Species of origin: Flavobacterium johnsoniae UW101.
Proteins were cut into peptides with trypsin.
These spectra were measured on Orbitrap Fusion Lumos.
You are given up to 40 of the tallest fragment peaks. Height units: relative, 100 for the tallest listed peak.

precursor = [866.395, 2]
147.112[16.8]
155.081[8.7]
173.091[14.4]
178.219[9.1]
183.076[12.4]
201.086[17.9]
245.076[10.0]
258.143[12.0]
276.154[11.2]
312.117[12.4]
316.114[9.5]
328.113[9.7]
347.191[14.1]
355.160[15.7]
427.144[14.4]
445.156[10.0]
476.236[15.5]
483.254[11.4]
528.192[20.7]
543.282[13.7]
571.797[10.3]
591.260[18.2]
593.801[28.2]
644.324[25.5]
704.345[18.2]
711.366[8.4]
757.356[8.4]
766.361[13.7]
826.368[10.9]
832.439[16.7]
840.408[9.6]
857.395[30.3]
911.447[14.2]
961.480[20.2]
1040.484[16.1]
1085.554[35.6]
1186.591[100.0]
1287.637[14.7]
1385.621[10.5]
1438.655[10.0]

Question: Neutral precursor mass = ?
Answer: Mass (neutral) 1730.775 Da, computed as (m/z − 1.00728) × 2.

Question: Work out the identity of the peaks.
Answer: y1 (147.112), a2 (173.091), b2-H2O (183.076), b2 (201.086), ED internal (245.076), y2-H2O (258.143), y2 (276.154), b3-H2O (312.117), AED internal (316.114), y3 (347.191), PQE internal (355.160), b4-H2O (427.144), b4 (445.156), y4 (476.236), PQEK internal (483.254), b5-H2O (528.192), y5 (591.260), y10(2+) (593.801), y11(2+) (644.324), y6 (704.345), PQEKID internal (711.366), y13-H2O(2+) (757.356), y13(2+) (766.361), y7 (832.439), precursor-H2O(2+) (857.395), y8 (961.480), y10 (1186.591), y11 (1287.637), b12 (1385.621)

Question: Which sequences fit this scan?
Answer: EAEDTPQEKIDEAEK, 0.99

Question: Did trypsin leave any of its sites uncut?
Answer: 1: after K9.

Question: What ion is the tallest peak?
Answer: m/z 1186.591 is identified as y10, representing the last 10 residues (PQEKIDEAEK), charge 1+.